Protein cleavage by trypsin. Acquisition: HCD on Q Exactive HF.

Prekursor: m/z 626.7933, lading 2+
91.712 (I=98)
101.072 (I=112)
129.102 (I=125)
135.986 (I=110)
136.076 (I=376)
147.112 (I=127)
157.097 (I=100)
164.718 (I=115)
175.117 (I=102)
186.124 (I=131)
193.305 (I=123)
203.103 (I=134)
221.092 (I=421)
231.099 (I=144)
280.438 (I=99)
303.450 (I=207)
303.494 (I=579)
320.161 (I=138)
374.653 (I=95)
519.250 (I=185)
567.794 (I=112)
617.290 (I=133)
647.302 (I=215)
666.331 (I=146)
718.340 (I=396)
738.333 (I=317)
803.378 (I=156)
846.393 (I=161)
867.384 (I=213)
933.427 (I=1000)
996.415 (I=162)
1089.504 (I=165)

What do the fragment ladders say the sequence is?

The 2+ precursor ion, m/z 626.7933, has neutral mass 1251.572 Da.

y-ion series, C-terminus onward, starting at 19.018 (water plus a proton):
y1 147.112: +128.094 = K
y 519.250: +372.138 = an unresolved gap
y 647.302: +128.052 = Q
y 718.340: +71.038 = A
y 846.393: +128.053 = Q
y 933.427: +87.034 = S
y 1089.504: +156.077 = a mass that would fit G + V
Beyond the last y ion, up to the whole peptide (MH+): 163.08 = Y

b ladder (N-terminus first), start = proton (1.007):
b2 221.092: +220.085 = a mass that would fit G + Y
b3 320.161: +99.069 = V

From b 221.092, y 1089.504 and the neutral mass: 57.01 = G

Putting the steps together: YGVSQAQ[372.138 Da]K. This is not a full sequence.

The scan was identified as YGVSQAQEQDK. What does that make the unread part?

- EQD: calculated 372.128, observed 372.138
Whole peptide: calculated 1251.573 Da, measured 1251.572.

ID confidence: secure
Fragment matches: Q immonium = 101.072, y1-H2O+ = 129.102, Y immonium = 136.076, y1+ = 147.112, int. GV = 157.097, b2+ = 221.092, b3+ = 320.161, y4+ = 519.250, y5+ = 647.302, y6+ = 718.340, y7+ = 846.393, y8+ = 933.427, y10+ = 1089.504